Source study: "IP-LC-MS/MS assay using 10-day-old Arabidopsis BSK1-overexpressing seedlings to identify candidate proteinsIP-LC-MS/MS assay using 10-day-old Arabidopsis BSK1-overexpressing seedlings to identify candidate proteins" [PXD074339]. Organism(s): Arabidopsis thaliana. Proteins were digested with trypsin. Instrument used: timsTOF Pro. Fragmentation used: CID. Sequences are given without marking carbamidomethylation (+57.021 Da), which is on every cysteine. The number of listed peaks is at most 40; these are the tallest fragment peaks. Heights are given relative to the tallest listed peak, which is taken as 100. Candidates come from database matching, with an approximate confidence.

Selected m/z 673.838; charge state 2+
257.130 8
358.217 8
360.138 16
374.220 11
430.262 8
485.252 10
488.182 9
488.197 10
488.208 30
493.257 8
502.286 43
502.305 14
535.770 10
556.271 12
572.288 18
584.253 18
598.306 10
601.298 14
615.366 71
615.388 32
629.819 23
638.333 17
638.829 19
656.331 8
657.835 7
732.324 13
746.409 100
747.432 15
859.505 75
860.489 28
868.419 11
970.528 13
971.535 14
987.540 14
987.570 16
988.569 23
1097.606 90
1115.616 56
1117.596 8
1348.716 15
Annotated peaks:
mz,ion
374.220,y3 +QAR
502.286,y4 +Q
615.366,y5 +L
746.409,y6 +M
859.505,y7 +L
987.540,y8 +Q
1115.616,y9 +Q
638.333,y10 2+ +C
360.138,b3 +ACQ
488.197,b4 +Q
732.324,b6 +LM
485.252,y4-NH3
970.528,y8-NH3
629.819,y10-NH3 2+
584.253,b5-NH3
638.829,y10 2+ iso1
971.535,y8-NH3 iso1
Leading candidate: ACQQLMLQQAR (confidence 99%)
Modified residues: only the fixed ones
Formula: C54H95N19O17S2
Explained intensity: 57%
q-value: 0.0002
From protein: 2S seed storage protein 1 (AT2S1, P15457)
Position in protein: 58-68
Order taken from the database: Q9-R11